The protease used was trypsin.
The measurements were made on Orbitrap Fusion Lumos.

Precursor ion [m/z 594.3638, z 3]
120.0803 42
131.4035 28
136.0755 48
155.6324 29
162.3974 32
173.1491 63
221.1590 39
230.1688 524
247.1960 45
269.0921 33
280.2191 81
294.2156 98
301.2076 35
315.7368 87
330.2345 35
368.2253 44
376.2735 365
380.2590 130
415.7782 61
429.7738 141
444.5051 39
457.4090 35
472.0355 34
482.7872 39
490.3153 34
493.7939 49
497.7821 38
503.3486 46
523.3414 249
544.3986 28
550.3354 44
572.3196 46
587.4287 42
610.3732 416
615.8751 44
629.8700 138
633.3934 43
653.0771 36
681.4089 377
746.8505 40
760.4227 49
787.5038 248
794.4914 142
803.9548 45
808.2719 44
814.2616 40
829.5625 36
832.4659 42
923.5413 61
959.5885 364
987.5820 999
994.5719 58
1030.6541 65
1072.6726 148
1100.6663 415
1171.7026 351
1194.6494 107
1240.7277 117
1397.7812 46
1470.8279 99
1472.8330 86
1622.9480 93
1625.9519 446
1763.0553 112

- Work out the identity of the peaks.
  b5 987.5820, cleaved tag 230.1688, y3 610.3732, b6 1100.6663, y4 681.4089, y1 376.2735, a5 959.5885, b7 1171.7026, y2 523.3414, b3 787.5038, a6 1072.6726, y5 794.4914, b4++ 429.7738, b8++ 629.8700, b8-H2O 1240.7277, y9 1194.6494, b1++ 294.2156, y6 923.5413, y7 994.5719, b1 587.4287, imm. F 120.0803

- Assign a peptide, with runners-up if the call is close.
  (tmt)-K(tmt)AEAELASFK(tmt) - firm

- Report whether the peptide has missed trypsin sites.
  1 in total, after K1.

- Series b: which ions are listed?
  b1, b3, b4, b5, b6, b7 and b8.